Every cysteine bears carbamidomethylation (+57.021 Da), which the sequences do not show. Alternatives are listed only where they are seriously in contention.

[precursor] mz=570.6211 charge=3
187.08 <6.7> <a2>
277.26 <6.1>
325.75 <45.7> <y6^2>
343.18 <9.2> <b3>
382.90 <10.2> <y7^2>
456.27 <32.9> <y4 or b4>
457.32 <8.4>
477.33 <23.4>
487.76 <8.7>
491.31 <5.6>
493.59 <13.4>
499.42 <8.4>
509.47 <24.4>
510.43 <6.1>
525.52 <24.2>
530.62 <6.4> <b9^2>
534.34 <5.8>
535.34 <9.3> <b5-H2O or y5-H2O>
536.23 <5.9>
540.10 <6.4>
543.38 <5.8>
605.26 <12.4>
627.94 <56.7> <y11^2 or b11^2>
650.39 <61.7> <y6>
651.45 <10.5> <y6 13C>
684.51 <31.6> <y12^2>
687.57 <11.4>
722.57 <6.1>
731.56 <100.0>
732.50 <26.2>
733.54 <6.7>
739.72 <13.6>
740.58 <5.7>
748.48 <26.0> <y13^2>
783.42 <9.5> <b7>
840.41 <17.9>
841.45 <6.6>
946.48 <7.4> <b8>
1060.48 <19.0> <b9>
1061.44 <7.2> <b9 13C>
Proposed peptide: TLQLPDDYNPPPPSR
Assignment confidence: very strong
PTMs: none | Intensity explained: 49% | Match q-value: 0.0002 | Protein: Recyclin-1 (RCY1, P39531) | Precursor neutral mass: 1708.841 Da | Residues the ladder does not order: T1-L2, L4-D7, P10-R15

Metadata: Taxonomy: Saccharomyces cerevisiae. The sample: material: cells; treatment: DSSO crosslinking 2.5 mM; extract: GFP-Trap pull-down. Proteolytic enzyme: trypsin. The fragmentation method was CID, and the measurements were made on LTQ Orbitrap Velos. Expect fragment mass errors of up to 0.5 m/z.